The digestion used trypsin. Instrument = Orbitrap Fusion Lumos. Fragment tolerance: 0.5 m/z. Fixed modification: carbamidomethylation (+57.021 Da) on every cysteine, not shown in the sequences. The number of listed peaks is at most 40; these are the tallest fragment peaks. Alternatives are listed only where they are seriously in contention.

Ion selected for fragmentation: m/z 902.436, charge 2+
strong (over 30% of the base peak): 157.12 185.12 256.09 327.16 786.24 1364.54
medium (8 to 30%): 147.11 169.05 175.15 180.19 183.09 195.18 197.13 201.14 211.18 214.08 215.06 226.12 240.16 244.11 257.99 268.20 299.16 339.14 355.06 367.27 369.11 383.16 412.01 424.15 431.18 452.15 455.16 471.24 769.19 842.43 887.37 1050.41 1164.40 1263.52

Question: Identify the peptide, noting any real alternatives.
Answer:
* ALAAITVNYTPCGHCR (99%)

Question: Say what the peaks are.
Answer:
a2	157.12
y1	175.15
b2	185.12
b3	256.09
a4	299.16
b4	327.16
y3-NH3	455.16
y6-NH3	769.19
y6	786.24
y7	887.37
y8	1050.41
y9	1164.40
y10	1263.52
y11	1364.54

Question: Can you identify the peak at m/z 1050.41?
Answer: m/z 1050.41 is due to y8, that is, the last 8 residues (YTPCGHCR), charge 1+.